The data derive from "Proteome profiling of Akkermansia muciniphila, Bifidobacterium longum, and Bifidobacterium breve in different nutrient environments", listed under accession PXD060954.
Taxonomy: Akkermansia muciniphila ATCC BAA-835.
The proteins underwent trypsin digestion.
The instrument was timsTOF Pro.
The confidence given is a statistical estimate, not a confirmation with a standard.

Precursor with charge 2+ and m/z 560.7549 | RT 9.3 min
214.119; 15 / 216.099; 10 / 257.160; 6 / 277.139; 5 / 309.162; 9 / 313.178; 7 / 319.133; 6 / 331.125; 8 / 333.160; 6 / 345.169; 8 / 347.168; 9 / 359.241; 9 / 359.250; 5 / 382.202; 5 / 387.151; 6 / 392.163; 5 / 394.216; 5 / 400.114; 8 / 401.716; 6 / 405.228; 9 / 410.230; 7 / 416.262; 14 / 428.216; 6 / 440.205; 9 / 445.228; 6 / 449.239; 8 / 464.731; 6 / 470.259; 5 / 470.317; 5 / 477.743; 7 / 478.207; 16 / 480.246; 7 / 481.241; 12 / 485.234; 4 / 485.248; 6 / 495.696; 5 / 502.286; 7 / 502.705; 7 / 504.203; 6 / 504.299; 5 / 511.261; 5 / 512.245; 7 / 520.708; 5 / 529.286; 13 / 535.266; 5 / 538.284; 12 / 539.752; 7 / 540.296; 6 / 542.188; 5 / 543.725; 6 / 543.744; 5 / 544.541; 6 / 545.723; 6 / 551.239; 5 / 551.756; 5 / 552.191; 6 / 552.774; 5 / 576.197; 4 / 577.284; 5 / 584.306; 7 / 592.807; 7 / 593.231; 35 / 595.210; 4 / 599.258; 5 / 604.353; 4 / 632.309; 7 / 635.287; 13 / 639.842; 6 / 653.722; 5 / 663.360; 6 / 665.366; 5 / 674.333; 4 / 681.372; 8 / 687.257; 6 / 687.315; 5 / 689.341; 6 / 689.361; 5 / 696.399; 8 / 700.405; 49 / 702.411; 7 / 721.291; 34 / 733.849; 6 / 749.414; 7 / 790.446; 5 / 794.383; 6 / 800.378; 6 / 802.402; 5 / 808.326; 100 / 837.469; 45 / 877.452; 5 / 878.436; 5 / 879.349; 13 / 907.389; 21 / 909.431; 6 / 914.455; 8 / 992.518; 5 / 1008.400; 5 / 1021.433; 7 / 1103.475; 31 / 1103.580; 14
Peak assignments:
mz,ion
347.17,y3+ +GDR
478.21,y4+ +M
593.23,y5+ +D
721.29,y6+ +Q
808.33,y7+ +S
907.39,y8+ +V
1021.43,y9+ +N
214.12,b2+ +VN
576.20,y5-NH3+
502.71,y9-NH3++
382.20,b4-H2O+
551.76,parent-H2O++
331.13,internal SQD
Leading candidate: VNVSQDMGDR [confident, 99%]
Formula: C43H73N15O18S | Calculated mass: 1119.4979 Da | Error: -2.3 ppm | Matched intensity: 28% | Backbone bonds with an ion: 7 of 9 | Protein: Outer membrane autotransporter barrel domain protein (Amuc_1537, B2ULH1) | Organism: Akkermansia muciniphila | Precursor neutral mass: 1119.495 Da
Probably mixed in: GGGIHGQVGAIR [z=2] - y3+ 359.24, y4+ 416.26, y7+ 700.41, y8+ 837.47